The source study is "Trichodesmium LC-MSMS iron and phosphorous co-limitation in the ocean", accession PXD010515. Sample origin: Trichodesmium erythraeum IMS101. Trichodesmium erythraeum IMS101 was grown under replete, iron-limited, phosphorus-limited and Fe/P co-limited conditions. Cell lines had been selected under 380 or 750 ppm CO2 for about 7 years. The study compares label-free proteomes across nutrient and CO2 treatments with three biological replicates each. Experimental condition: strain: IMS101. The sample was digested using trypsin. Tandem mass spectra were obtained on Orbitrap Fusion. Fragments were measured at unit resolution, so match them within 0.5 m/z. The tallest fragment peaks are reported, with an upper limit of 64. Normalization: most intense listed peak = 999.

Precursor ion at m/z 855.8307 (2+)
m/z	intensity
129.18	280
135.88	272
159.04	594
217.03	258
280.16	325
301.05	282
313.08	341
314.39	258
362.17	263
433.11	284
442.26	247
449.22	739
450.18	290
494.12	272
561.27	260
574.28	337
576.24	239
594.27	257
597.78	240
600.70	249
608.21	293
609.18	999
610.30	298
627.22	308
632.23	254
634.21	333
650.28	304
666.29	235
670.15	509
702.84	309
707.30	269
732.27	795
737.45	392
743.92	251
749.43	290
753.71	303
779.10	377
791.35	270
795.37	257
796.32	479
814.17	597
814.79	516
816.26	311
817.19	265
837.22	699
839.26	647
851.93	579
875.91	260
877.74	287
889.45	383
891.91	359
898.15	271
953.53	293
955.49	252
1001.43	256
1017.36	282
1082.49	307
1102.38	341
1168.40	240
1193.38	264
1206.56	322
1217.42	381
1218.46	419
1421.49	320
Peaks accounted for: 609.18 (b6+ or y5+), 449.22 (y4+), 1217.42 (y9+), 313.08 (b4-H2O+), 1102.38 (y8+), 450.18 (y4+ M+1), 494.12 (b5+), 362.17 (y3+), 795.37 (y6+)
Likeliest peptide: SAGDYDC(cam)FWC(cam)SSQK, probability 99%
Mods: carbamidomethylation on C7 and carbamidomethylation on C10 | Elemental formula: C72H99N19O26S2 | Calculated mass: 1709.6450 Da | Precursor error: +1.1 ppm | Intensity explained: 17% | Protein match: Glycosyl transferase, family 2 (Tery_1492, Q115P5)